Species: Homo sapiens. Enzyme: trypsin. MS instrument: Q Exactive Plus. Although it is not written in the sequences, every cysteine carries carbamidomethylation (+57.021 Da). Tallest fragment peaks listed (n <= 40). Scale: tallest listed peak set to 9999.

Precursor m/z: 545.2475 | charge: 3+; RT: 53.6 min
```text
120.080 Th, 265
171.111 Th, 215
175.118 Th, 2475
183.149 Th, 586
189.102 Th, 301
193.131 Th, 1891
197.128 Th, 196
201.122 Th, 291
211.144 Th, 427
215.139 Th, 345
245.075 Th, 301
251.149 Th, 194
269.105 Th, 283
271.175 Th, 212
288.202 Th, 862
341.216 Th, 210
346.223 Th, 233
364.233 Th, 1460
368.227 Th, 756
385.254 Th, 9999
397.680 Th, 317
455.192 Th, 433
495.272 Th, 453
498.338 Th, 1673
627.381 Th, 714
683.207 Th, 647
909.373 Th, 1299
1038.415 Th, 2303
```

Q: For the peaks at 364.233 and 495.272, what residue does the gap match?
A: The difference is 131.039, which corresponds to methionine (M), residue mass 131.040.

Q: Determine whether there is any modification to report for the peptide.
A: Yes. Modification entry: phosphorylation on S6.

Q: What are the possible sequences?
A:
1. LLHMDS[Phospho]DDEIPIR (almost certain)

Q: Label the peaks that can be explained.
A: y1 175.12, internal-IP-CO 183.15, y3²⁺ 193.13, internal-IP 211.14, internal-DE 245.08, internal-LH 251.15, internal-HM 269.11, y2-NH3 271.18, y2 288.20, b3-H2O 346.22, b3 364.23, y3-NH3 368.23, y3 385.25, b7-H3PO4²⁺ 397.68, b8-H3PO4²⁺ 455.19, b4 495.27, y4 498.34, y5 627.38, b8-H3PO4 909.37, b9-H3PO4 1038.42

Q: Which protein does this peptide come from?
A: Centrosome and spindle pole-associated protein 1 (CSPP1, Q1MSJ5), residues 961 to 973.

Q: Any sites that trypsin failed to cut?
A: Count: 0.